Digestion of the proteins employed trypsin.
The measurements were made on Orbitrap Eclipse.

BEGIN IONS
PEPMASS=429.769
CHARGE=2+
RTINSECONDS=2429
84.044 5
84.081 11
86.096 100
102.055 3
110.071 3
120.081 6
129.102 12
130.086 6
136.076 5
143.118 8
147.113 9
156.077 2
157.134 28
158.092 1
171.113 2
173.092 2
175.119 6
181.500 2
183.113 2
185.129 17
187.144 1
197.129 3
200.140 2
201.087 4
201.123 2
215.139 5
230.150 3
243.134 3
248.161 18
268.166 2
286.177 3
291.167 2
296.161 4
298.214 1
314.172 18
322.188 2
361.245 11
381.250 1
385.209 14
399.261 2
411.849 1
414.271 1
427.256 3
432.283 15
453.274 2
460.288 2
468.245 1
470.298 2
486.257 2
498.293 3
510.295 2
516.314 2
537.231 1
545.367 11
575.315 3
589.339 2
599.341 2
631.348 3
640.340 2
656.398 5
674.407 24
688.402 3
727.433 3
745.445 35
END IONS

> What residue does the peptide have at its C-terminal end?
It is lysine (K).

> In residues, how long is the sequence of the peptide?
Residues: 8.

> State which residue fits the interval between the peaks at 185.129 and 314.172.
Delta = 129.043; match: glutamate (E) (residue mass 129.043).

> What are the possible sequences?
IAEIALTK, very high, 99%

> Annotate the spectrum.
84.044 is Imm-E-H2O | 84.081 is Imm-K-NH3 | 86.096 is Imm-L/I | 102.055 is Imm-E | 129.102 is y1-H2O+ | 130.086 is y1-NH3+ | 147.113 is y1+ | 157.134 is a2+ | 173.092 is int. AE-CO | 185.129 is b2+ | 187.144 is int. LT-CO | 197.129 is int. LT-H2O | 201.087 is int. AE | 215.139 is int. LT | 230.150 is y2-H2O+ | 243.134 is int. EI | 248.161 is y2+ | 286.177 is a3+ | 296.161 is b3-H2O+ | 298.214 is int. IAL | 314.172 is b3+ | 361.245 is y3+ | 385.209 is int. AEIA | 399.261 is a4+ | 414.271 is y4-H2O+ | 427.256 is b4+ | 432.283 is y4+ | 470.298 is a5+ | 498.293 is b5+ | 545.367 is y5+ | 656.398 is y6-H2O+ | 674.407 is y6+ | 727.433 is y7-H2O+ | 745.445 is y7+

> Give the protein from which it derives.
RAP domain-containing protein (KIW84_045151, A0A9D5AWW3, Pisum sativum), residues 319 to 326.

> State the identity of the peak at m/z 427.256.
m/z 427.256 is identified as b4+, representing the first 4 residues (IAEI), charge 1+.

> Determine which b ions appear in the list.
b2, b3, b4 and b5.